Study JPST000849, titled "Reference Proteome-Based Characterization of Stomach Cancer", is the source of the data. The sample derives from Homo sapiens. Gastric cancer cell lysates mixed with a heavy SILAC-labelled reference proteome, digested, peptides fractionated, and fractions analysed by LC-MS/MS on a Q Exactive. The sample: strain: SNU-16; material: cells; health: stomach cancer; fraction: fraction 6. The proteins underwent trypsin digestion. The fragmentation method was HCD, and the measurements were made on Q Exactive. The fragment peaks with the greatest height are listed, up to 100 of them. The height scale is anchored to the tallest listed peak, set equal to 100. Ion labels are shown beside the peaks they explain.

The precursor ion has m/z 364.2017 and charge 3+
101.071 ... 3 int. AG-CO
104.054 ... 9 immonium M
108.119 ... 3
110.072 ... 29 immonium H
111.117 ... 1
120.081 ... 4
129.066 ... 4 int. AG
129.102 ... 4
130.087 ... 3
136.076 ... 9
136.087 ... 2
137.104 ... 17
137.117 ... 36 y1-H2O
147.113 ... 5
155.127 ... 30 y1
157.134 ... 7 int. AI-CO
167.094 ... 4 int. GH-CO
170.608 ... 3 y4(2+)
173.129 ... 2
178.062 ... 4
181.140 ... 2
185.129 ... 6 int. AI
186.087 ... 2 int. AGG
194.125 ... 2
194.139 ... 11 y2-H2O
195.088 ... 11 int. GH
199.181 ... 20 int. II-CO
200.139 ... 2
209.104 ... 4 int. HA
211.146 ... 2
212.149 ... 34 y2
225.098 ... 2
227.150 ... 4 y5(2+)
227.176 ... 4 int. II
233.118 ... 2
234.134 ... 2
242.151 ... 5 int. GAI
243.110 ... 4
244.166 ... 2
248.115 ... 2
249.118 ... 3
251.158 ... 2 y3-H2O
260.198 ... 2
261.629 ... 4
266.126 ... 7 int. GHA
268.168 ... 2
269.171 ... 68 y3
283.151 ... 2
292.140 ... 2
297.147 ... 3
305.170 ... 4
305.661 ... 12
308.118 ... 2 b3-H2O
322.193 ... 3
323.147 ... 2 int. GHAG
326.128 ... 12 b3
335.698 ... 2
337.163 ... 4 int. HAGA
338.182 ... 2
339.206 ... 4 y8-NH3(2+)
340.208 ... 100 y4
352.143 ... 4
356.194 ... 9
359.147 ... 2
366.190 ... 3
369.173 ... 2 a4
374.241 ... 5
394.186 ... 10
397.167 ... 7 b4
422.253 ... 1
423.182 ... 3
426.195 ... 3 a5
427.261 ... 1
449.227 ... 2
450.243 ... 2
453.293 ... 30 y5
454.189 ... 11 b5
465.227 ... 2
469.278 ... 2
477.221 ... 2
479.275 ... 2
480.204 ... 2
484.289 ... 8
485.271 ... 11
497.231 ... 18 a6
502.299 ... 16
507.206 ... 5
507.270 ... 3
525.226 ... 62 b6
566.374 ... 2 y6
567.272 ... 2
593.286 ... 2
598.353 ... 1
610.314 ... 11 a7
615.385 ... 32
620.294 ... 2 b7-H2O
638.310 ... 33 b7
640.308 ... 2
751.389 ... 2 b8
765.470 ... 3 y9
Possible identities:
#1 MGHAGAIIAGGK[Label:13C(6)15N(2)], high
Modifications: a heavy SILAC label on K12
Monoisotopic mass: 1089.5844 Da
Mass error: -1.1 ppm
Intensity explained: 71%
Bonds covered: 9 of 11
Protein: Succinate--CoA ligase [ADP/GDP-forming] subunit alpha, mitochondrial (SUCLG1, P53597)
Location: 297-308
Species: Homo sapiens
Stretches of unproven order: M1-H3